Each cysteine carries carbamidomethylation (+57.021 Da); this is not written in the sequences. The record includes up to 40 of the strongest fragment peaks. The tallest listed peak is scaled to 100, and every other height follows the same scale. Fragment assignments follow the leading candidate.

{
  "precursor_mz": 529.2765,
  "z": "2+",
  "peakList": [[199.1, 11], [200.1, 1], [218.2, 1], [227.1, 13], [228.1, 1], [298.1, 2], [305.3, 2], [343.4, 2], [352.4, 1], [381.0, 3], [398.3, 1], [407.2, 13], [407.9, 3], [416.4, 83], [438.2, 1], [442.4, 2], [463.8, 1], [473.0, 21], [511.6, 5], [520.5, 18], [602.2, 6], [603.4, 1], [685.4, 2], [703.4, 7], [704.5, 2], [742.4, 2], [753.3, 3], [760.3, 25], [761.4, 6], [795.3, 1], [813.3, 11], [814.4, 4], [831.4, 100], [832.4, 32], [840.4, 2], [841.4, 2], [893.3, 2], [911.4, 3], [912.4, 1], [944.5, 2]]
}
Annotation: y3 (305.3); y4 (442.4); y5 (602.2); y6 (703.4); y7 (760.3); y8 (831.4); y8++ (416.4); y9++ (473.0); b2 (227.1); b3 (298.1); b7 (753.3); b8 (840.4); b9 (911.4); y8-H2O (813.3); y8-H2O++ (407.2); a2 (199.1); prec-H2O++ (520.5); y5 isotope (603.4); y6 isotope (704.5); y7 isotope (761.4); y8 isotope (832.4); b9 isotope (912.4)
Candidate: IIAGTCHSAK (confidence 0.99)
Mods: only the fixed ones | Formula: C44H76N14O14S | Theoretical neutral mass: 1056.5386 Da | Share of listed intensity explained: 91% | Cleavages seen: 9 of 9 | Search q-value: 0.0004

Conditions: Taxonomy: Oryza sativa. Experimental condition: material: undifferentiated cultured cells; extract: tryptic digest. Digestion of the proteins employed trypsin. Data were collected on LTQ Orbitrap. Fragment m/z values are accurate only to about 0.5.